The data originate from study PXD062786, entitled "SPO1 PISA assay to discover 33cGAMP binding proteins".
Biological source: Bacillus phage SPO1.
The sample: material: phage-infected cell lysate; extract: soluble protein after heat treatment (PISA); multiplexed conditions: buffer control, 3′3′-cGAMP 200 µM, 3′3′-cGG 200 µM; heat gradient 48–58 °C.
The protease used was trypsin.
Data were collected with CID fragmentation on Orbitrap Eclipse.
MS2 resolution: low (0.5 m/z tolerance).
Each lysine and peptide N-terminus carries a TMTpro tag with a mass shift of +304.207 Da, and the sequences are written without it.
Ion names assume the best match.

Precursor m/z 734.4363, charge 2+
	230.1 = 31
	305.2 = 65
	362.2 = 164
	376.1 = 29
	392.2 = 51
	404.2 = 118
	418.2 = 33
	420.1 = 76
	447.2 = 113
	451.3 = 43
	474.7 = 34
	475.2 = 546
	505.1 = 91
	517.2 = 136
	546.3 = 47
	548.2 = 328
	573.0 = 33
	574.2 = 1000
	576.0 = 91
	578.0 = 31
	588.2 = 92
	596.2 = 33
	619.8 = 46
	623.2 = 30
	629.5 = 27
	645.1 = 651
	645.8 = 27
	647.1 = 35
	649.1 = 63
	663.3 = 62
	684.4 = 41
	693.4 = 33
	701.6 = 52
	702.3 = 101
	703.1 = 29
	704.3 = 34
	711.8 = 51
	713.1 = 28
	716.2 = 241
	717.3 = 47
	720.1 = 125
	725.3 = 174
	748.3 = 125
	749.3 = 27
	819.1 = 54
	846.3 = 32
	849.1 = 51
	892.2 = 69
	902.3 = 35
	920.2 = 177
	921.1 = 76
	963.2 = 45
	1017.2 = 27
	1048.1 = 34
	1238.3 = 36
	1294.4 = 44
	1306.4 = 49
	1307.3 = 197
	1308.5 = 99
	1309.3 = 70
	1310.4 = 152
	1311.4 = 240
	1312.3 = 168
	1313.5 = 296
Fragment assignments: y_3 at 649.1, y_4 at 720.1, y_5++ at 418.2, y_7 at 963.2, b_1 at 392.2, b_2 at 505.1, b_3 at 576.0, b_5 at 748.3, b_6 at 819.1, b_7 at 920.2, b_8 at 1017.2, y_4-H2O at 702.3, b_7-H2O at 902.3, y_2 or a_3 at 548.2, p-H2O++ at 725.3, b_5 isotope at 749.3, b_7 isotope at 921.1
Best match: SIAGDATPK
Confidence in the match: 99%
Other candidates: none found
Modifications: only the fixed ones; Elemental formula: C52[13C]14H112N12[15N]4O20; Precursor error: -0.6 ppm; Observed mass: 1466.858 Da; Residues the ladder does not order: none